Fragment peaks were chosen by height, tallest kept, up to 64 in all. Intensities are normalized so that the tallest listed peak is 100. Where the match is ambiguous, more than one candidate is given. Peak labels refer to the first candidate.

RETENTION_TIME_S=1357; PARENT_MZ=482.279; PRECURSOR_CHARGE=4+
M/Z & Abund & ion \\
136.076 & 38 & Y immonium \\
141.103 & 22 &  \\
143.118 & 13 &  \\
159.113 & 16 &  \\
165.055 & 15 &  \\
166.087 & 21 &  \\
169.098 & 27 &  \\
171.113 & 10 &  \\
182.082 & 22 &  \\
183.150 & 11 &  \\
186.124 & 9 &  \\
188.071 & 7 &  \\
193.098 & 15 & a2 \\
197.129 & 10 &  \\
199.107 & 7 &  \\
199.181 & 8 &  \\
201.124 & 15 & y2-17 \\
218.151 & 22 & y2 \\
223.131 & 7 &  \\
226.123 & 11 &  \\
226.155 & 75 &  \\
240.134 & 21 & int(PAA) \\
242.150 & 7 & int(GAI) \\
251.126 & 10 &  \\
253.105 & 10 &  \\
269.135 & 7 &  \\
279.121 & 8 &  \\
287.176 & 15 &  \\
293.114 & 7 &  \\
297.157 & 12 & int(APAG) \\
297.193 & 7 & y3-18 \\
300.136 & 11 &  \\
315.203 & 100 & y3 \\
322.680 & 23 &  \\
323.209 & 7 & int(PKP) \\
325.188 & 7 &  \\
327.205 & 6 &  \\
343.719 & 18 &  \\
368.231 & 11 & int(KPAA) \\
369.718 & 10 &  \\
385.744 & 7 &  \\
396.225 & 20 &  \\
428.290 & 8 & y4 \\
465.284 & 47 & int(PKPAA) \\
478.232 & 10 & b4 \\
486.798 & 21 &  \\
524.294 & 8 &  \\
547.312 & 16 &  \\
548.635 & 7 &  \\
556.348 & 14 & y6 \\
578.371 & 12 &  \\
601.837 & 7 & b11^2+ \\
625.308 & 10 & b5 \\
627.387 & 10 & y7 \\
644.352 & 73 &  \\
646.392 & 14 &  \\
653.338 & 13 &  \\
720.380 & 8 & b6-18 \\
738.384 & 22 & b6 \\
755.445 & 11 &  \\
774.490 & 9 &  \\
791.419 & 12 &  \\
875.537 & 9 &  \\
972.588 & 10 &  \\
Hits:
#1 GYKEFLPKPAAPAGAIPKA (prob. 99%)
Formula: C92H144N22O23; Matched intensity: 37%; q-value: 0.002; Taxon: Nitrospira moscoviensis; Precursor neutral mass: 1925.087 Da

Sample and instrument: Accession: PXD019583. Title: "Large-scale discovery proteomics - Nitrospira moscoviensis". Source species: Nitrospira moscoviensis. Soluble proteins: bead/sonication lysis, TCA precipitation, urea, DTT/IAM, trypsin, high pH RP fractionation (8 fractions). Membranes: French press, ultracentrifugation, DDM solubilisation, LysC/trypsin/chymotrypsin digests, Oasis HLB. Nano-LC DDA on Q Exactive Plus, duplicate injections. Digestion: chymotrypsin.